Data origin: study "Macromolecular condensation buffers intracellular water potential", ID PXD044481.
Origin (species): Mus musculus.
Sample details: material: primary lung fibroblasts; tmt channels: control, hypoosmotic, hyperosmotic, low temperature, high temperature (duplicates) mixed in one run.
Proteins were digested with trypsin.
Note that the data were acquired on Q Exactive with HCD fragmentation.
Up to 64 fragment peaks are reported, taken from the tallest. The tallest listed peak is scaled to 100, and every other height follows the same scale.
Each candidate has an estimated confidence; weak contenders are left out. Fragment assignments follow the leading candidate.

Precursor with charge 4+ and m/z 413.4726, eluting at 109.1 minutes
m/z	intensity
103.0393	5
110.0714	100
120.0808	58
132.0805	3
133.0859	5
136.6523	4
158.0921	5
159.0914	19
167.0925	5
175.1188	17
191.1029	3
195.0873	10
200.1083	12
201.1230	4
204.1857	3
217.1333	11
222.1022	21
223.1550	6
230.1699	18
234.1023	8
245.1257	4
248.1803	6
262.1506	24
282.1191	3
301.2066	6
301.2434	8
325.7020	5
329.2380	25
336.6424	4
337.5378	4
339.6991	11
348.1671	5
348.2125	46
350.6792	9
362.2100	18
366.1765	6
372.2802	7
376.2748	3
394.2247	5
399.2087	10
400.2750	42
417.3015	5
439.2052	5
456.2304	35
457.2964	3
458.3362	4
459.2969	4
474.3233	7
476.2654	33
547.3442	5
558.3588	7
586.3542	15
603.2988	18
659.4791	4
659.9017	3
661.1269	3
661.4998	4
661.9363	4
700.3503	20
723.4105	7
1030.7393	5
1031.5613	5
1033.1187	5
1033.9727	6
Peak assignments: 175.1188 is y1; 262.1506 is y2; 399.2087 is y3; 200.1083 is y3 2+; 456.2304 is y4; 603.2988 is y5; 700.3503 is y6; 350.6792 is y6 2+; 329.2380 is b1; 400.2750 is b2; 586.3542 is b3; 723.4105 is b4; 362.2100 is b4 2+; 476.2654 is b6 2+; 158.0921 is y1-NH3; 245.1257 is y2-NH3; 191.1029 is y3-H2O 2+; 439.2052 is y4-NH3; 301.2434 is a1; 372.2802 is a2; 558.3588 is a3; 167.0925 is internal GH-CO; 195.0873 is internal GH; 282.1191 is internal GHS; 366.1765 is internal HID; 110.0714 is Imm-H; 120.0808 is Imm-F; 159.0914 is Imm-W; 230.1699 is whole tag
Interpretation: (+229.16)-VAWHIDPFGHSR
Confidence: confident, 99%
Mods: a TMT 6/10/11-plex tag on the N-terminus | Elemental formula: C74[13C]4H112N21[15N]O18 | Calculated mass: 1649.8629 Da | Precursor error: -1.0 ppm | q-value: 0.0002 | Protein match: Lysosomal alpha-mannosidase (Man2b1, O09159)